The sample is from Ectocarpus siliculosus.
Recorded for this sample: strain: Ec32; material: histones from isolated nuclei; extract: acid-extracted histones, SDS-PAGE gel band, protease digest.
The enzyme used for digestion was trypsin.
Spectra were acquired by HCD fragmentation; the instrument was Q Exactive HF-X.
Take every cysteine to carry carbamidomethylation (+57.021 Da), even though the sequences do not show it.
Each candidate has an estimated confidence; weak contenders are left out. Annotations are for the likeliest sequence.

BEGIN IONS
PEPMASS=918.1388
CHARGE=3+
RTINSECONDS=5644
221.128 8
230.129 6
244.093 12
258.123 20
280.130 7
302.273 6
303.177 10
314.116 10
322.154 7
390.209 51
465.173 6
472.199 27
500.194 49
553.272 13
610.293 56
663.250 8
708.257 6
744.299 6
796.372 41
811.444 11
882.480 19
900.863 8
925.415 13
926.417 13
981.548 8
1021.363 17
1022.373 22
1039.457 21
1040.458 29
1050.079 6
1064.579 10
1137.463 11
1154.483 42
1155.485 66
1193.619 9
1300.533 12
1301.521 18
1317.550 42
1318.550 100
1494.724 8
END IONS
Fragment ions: y8 811.44; y9 +A 882.48; y10 +V 981.55
Assignment: DGLDVNSQDWDKLTALVAAASQGHLK [0.60]
Precursor neutral mass: 2751.395 Da